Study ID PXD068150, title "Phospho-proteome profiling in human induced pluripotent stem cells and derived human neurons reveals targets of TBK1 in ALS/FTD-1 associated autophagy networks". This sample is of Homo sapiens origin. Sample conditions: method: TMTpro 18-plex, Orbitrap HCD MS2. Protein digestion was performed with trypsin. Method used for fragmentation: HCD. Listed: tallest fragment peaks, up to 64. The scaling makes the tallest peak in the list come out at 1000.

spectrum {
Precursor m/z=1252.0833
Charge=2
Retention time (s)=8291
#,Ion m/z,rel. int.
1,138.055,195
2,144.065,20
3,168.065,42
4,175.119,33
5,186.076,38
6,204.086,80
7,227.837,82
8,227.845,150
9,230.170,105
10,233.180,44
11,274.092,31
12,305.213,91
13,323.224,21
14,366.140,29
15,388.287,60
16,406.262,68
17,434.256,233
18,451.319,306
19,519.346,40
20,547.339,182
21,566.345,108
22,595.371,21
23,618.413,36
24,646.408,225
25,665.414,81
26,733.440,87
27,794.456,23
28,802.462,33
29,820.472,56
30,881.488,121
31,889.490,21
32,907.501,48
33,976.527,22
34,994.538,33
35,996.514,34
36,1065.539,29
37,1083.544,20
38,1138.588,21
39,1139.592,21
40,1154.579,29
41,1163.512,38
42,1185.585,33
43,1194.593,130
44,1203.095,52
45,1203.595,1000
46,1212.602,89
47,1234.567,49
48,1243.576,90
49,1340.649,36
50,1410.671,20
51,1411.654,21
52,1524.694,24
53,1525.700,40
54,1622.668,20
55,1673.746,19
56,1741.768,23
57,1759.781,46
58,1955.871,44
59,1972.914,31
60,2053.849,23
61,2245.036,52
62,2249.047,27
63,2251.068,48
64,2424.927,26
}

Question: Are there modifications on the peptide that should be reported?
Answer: Yes. On the peptide: a TMTpro tag on the N-terminus, phosphorylation on S12 and a TMTpro tag on K18.

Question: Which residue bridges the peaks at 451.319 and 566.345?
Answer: The step is 115.026; aspartate (D) has residue mass 115.027 and matches it.

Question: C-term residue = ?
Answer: Lysine, symbol K.

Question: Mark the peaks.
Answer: 451.32 = y(1) +K(+304.21), 566.35 = y(2) +D, 665.41 = y(3) +V, 794.46 = y(4) +E, 881.49 = y(5) +S, 996.51 = y(6) +D, 1163.51 = y(7) +S(+79.97), 434.26 = b(1) +(+304.21)-E, 547.34 = b(2) +L, 646.41 = b(3) +V, 733.44 = b(4) +S, 820.47 = b(5) +S, 907.50 = b(6) +S, 994.54 = b(7) +S, 1138.59 = b(9) +SG, 1340.65 = b(11) +SD, 1622.67 = b(13) +S(+79.97)D, 1065.54 = y(7)-H3PO4, 1411.65 = y(11)-H3PO4, 1759.78 = y(15)-H3PO4, 802.46 = b(5)-H2O, 889.49 = b(6)-H2O, 976.53 = b(7)-H2O, 1524.69 = b(13)-H3PO4, 406.26 = a(1), 519.35 = a(2), 618.41 = a(3), 1203.10 = precursor-H3PO4++, 1243.58 = precursor-NH3++, 305.21 = intact tag, 1139.59 = b(9) 13C, 1525.70 = b(13)-H3PO4 13C

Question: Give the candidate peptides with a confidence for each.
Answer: (+304.21)-ELVSSSSSGSDS(+79.97)DSEVDK(+304.21)
Estimated probability: 90%
Not ruled out: (+304.21)-ELVSSSSSGS(+79.97)DSDSEVDK(+304.21) (prob. 5%)

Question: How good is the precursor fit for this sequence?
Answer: Compared with the calculated m/z (1252.0827), the error amounts to +0.5 ppm.

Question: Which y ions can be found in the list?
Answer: y1, y2, y3, y4, y5, y6 and y7.

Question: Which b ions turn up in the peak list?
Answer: b1, b2, b3, b4, b5, b6, b7, b9, b11 and b13.